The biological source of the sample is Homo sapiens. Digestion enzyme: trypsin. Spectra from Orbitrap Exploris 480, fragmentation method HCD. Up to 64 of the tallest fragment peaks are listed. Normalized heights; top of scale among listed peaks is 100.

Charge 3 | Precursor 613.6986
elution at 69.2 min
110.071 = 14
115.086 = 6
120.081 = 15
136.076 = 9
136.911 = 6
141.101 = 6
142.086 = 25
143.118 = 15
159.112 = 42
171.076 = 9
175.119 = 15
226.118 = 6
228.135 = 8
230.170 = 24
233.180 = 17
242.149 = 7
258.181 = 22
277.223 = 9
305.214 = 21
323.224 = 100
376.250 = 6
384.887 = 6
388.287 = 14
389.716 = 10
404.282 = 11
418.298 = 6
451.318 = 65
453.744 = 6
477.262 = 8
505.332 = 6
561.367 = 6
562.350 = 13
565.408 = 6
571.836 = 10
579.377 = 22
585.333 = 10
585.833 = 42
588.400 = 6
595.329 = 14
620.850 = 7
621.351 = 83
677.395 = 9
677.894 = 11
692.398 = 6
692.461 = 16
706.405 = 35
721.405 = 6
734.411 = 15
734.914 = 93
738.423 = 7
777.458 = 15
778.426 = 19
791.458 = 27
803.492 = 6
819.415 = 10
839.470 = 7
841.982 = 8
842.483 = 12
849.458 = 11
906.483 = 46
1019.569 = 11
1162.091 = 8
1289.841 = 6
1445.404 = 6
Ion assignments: 242.149 int. AGL, 305.214 intact tag, 404.282 b1, 451.318 y1, 505.332 b2, 561.367 y2-18, 562.350 y2-17, 579.377 y2, 692.461 y3, 721.405 b4, 778.426 b5, 803.492 y4-17, 849.458 b6, 906.483 b7, 1019.569 b8
Candidates:
1. (tmtpro)-VTSEGAGLQLQK(tmtpro) - very strong
Modified residues: a TMTpro tag on the N-terminus and a TMTpro tag on K12
Molecular formula: C68[13C]14H141N17[15N]4O25
Matched intensity: 24%
Backbone bonds with an ion: 10 of 11
Protein match: Lysosomal alpha-glucosidase (GAA, P10253)
Location: 892-903
Taxon: Homo sapiens
Measured neutral mass: 1838.074 Da
Stretches of unproven order: S3-E4